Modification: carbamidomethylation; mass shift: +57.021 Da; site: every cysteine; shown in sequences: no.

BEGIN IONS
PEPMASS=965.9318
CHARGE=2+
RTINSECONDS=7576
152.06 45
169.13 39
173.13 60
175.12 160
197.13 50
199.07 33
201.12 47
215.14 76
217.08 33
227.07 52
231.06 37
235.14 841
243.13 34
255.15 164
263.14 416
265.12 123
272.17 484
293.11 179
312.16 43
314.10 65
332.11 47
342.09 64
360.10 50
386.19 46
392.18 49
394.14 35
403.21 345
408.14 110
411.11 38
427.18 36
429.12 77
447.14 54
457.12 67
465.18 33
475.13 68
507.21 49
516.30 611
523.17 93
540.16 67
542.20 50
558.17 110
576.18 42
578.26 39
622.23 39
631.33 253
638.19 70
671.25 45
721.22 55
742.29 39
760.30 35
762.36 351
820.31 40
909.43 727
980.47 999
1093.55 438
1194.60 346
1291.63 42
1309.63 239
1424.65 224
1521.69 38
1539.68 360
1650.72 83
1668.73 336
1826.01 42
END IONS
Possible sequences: {"VYEDDDTLAFMDIMPR": 0.99}
Modified residues: none
Monoisotopic mass: 1929.8489 Da
Precursor error: +0.1 ppm
Share of listed intensity explained: 88%
Bonds covered: 14 of 15
Identified fragments: [(980.47, "y8"), (235.14, "a2"), (909.43, "y7"), (516.30, "y4"), (272.17, "y2"), (1093.55, "y9"), (263.14, "b2"), (1539.68, "y13"), (762.36, "y6"), (1194.60, "y10"), (403.21, "y3"), (1668.73, "y14"), (631.33, "y5"), (1309.63, "y11"), (1424.65, "y12"), (293.11, "YE internal"), (255.15, "y2-17"), (175.12, "y1"), (265.12, "YE-28 internal"), (408.14, "YED internal"), (523.17, "YEDD internal"), (1650.72, "y14-18"), (215.14, "TL internal"), (475.13, "EDDD internal"), (314.10, "DDT-18 internal"), (342.09, "EDD-18 internal"), (447.14, "DDDT internal"), (360.10, "EDD internal"), (197.13, "TL-18 internal"), (507.21, "b4"), (392.18, "b3"), (332.11, "DDT internal"), (386.19, "y3-17"), (820.31, "b7-18"), (622.23, "b5"), (231.06, "DD internal"), (394.14, "FMD internal"), (465.18, "AFMD internal"), (217.08, "DT internal"), (199.07, "DT-18 internal")]

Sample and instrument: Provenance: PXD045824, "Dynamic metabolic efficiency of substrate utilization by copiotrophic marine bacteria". Species in the dataset: Alteromonas macleodii and Ruegeria pomeroyi DSS-3. Conditions of this sample: strain: DSS-3; material: cells; medium: glucose + acetate. Enzymatic digestion was performed using trypsin. Analysis was carried out on Orbitrap Fusion.